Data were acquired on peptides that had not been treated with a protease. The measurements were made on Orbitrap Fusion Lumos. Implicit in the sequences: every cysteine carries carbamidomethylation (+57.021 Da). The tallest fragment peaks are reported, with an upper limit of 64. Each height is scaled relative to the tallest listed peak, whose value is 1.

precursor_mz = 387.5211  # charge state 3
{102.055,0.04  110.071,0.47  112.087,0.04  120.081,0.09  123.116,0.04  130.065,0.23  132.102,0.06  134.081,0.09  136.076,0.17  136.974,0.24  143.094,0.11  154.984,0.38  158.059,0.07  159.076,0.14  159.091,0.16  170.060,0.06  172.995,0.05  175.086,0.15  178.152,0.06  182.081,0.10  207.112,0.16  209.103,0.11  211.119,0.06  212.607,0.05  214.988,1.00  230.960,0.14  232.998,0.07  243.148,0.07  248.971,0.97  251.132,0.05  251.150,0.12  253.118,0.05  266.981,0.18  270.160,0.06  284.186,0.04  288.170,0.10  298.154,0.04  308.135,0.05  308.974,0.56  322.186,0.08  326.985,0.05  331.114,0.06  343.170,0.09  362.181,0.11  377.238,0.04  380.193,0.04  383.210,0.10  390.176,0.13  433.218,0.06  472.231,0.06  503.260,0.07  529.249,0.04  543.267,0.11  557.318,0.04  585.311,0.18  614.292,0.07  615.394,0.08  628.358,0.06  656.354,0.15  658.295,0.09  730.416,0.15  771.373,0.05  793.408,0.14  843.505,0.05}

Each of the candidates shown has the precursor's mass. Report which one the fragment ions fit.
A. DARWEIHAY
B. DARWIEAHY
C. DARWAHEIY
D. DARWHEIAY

Answer: A, DARWEIHAY.

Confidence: 99%
Explained peaks: 182.081 y1 +Y; 253.118 y2 +A; 390.176 y3 +H; 503.260 y4 +I; 343.170 b3 +DAR; 529.249 b4 +W; 658.295 b5 +E; 771.373 b6 +I; 614.292 y5-18; 159.076 a2; 102.055 Imm-E; 110.071 Imm-H; 112.087 Imm-R-17; 136.076 Imm-Y; 159.091 Imm-W